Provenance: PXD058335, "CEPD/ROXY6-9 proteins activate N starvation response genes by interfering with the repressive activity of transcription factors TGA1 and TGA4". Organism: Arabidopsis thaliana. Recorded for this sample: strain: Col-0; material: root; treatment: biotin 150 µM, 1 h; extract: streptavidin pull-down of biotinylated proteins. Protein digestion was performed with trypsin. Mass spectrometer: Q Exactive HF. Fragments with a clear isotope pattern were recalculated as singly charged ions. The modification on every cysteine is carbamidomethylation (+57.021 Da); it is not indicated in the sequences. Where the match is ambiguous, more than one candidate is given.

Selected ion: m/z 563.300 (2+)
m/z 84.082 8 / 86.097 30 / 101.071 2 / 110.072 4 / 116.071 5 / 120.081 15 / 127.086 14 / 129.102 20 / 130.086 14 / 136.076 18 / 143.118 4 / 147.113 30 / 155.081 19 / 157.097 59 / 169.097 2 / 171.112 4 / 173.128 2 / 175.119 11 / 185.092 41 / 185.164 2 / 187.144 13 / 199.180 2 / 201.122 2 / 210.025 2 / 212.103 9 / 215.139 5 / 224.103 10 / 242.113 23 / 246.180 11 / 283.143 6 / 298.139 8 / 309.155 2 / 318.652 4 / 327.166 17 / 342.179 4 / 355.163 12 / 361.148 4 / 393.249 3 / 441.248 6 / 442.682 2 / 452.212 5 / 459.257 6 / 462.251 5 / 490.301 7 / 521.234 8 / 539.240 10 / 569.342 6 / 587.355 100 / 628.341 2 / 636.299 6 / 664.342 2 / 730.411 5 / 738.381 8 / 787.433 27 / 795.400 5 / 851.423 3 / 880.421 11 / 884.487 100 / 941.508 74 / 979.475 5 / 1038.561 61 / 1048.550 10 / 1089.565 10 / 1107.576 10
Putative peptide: SPGPGE(+14.02)PPFVK, fairly confident, 90%
PTMs: methylation on E6; Chemical formula: C53H80N12O15; Explained intensity: 78%; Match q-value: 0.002; Observed mass: 1124.585 Da; Order taken from the database: none
Labelled peaks:
- y5, 587.355
- y8, 884.487
- y9, 941.508
- y10, 1038.561
- a2, 157.097
- b2, 185.092
- y1, 147.113
- y7, 787.433
- b3, 242.113
- y1-H2O, 129.102
- PG internal, 155.081
- imm F, 120.081
- PG-CO internal, 127.086
- y1-NH3, 130.086
- GPGE(+14.02) internal, 355.163
- b9, 880.421
- y2, 246.180
- b6, 539.240
- b3-H2O, 224.103
- GPG internal, 212.103
- b6-H2O, 521.234
- PGE(+14.02) internal, 298.139
- imm K-NH3, 84.082
- y4, 490.301
- PPFV internal, 441.248
- b7, 636.299
- y9-H2O++, 462.251
- PGPGE(+14.02) internal, 452.212
- y6, 730.411
- PPF internal, 342.179
- y3, 393.249
- PGPG internal, 309.155